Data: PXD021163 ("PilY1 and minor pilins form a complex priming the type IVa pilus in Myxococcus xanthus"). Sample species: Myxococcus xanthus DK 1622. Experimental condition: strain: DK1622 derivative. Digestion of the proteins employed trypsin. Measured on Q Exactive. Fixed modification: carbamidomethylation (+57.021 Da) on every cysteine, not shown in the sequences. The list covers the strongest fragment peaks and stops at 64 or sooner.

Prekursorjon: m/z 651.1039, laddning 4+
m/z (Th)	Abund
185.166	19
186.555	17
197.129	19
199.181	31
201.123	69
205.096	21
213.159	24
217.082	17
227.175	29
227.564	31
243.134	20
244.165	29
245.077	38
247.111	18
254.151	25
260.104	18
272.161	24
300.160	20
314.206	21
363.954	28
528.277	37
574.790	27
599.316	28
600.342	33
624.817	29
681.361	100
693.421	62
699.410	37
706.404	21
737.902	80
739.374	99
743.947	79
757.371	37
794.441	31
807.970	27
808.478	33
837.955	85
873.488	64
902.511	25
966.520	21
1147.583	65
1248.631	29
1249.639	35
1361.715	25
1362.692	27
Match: TALQNAASVASLLLTTEAM(+15.99)VAERPK
ID confidence: secure, 99%
Close rivals: none found
Theoretical neutral mass: 2600.3844 Da; Mass error: +0.8 ppm; Cleavages seen: 14 of 24; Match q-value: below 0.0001; Source protein: Chaperonin GroEL 1 (groEL1, Q1D3Y5); Observed mass: 2600.386 Da; Order taken from the database: T1-N5, T16-M19, A21-R23, P24-K25
Peak assignments: 199.18 internal LL-CO, 201.12 internal SL, 227.18 internal LL, 244.17 y2, 247.11 internal M(+15.99)V, 254.15 internal ASL-H2O, 272.16 internal ASL, 314.21 internal SLL, 528.28 b5, 599.32 b6, 600.34 y5, 624.82 y11++, 681.36 y12++, 699.41 y6, 737.90 y13++, 739.37 b8-H2O, 757.37 b8, 794.44 y14++, 837.96 y15++, 873.49 y16++, 966.52 y18++, 1147.58 y10, 1248.63 y11, 1249.64 y11 isotope, 1361.72 y12